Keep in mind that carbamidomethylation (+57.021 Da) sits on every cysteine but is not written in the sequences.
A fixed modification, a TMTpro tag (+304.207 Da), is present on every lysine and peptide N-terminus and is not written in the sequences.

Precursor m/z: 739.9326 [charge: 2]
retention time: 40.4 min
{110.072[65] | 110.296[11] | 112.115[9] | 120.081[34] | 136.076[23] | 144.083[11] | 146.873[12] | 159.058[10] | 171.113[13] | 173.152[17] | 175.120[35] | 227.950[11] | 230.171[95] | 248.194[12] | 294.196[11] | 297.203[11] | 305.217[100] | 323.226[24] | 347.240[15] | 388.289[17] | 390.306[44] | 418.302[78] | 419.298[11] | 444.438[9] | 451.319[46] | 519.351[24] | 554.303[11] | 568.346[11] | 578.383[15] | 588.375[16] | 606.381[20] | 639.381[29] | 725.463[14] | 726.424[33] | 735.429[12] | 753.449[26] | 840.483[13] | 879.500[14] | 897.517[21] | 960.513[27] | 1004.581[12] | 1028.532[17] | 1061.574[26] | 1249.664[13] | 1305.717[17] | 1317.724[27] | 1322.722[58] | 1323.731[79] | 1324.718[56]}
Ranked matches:
* LTSFSGMK - 99%
Modified residues: only the fixed ones | Mass error: +3.2 ppm | Share of listed intensity explained: 45% | Bonds covered: 7 of 7 | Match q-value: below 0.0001 | Protein match: Selenide, water dikinase 2 (Sephs2, P97364) | Protein positions: 54-61 | Species: Mus musculus | Precursor neutral mass: 1477.851 Da
Assigned peaks: 451.32 y1, 639.38 y3, 726.42 y4, 960.51 y6, 1061.57 y7, 418.30 b1, 519.35 b2, 606.38 b3, 753.45 b4, 840.48 b5, 897.52 b6, 1028.53 b7, 588.38 b3-H2O, 735.43 b4-H2O, 879.50 b6-H2O, 390.31 a1, 578.38 a3, 120.08 immonium F, 305.22 tag ion

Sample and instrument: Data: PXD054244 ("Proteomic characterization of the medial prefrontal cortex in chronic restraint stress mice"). Sample: Mus musculus. Experimental condition: material: medial prefrontal cortex. Proteins were subjected to digestion with trypsin. MS/MS acquired on Orbitrap Fusion Lumos.